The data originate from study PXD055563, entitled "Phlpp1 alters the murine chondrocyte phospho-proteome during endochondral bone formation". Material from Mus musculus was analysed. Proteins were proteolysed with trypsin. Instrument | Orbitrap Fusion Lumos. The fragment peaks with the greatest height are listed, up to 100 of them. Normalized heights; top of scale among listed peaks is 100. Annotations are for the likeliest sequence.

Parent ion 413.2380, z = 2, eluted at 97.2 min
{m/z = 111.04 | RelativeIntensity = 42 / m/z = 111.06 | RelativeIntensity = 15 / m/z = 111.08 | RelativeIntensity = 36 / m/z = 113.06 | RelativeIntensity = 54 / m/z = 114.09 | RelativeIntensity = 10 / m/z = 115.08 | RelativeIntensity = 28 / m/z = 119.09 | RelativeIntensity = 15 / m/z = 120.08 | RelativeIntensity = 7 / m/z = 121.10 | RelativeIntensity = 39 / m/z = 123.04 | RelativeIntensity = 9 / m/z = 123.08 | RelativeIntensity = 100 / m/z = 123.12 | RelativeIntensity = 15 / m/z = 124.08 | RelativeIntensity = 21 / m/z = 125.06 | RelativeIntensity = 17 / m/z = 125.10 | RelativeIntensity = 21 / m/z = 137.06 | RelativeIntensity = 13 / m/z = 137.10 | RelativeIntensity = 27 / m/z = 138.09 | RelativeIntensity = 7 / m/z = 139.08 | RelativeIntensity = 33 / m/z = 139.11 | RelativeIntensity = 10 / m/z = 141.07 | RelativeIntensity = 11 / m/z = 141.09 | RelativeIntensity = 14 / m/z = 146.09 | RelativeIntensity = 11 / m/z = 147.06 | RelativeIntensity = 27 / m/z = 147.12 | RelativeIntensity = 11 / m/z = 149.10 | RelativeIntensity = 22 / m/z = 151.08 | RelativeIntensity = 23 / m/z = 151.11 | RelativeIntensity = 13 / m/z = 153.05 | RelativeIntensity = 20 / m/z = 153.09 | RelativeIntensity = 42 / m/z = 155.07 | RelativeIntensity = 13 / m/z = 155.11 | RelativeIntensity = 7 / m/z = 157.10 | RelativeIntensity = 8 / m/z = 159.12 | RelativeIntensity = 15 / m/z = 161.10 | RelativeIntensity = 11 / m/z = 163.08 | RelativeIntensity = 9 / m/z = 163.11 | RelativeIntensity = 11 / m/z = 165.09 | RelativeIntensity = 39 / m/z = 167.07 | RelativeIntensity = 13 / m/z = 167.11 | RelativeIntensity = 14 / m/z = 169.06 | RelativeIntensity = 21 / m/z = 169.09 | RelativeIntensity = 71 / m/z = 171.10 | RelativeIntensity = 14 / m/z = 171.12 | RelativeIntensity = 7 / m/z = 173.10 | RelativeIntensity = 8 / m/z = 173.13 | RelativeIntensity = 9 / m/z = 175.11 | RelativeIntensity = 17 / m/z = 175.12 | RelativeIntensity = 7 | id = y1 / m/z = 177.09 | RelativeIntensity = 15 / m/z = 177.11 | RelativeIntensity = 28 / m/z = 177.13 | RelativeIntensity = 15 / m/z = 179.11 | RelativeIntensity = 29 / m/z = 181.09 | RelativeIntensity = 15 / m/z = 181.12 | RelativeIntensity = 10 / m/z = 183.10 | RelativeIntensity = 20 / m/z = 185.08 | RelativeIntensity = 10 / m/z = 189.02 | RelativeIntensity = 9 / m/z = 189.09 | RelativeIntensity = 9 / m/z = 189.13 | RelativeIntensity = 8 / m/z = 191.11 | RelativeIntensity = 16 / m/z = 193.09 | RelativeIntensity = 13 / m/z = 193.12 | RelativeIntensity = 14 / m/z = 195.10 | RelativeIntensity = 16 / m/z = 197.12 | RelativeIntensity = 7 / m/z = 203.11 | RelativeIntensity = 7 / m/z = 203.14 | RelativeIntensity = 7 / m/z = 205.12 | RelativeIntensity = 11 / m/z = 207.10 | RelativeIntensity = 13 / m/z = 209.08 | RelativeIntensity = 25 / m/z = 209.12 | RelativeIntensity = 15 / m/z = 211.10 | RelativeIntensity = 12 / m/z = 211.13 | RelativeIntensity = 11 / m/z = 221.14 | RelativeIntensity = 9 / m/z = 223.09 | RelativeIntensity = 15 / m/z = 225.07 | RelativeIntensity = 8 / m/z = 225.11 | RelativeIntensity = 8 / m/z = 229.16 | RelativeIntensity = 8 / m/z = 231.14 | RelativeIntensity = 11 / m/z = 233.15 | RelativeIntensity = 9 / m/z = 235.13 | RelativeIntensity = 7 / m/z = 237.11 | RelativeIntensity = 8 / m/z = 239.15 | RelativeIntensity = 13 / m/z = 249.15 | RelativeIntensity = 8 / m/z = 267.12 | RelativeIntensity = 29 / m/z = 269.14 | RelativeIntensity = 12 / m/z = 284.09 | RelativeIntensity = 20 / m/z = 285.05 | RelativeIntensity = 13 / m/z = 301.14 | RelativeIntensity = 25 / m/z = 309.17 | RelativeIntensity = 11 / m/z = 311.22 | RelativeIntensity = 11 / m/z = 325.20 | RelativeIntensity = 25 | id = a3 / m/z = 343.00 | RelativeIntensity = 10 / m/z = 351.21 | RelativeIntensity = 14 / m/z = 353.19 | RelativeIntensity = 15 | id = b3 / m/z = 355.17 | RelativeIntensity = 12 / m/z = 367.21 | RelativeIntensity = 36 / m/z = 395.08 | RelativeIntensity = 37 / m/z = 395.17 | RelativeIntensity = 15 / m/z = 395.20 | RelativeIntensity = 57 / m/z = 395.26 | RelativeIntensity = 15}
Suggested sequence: (ac)-PGRAGVAR (0.85)
Calculated mass: 824.4617 Da; Share of listed intensity explained: 3%; Cleavages seen: 2 of 7; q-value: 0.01; Organism: Mus musculus; Neutral mass: 824.461 Da; Order taken from the database: P1-R3, A4-A7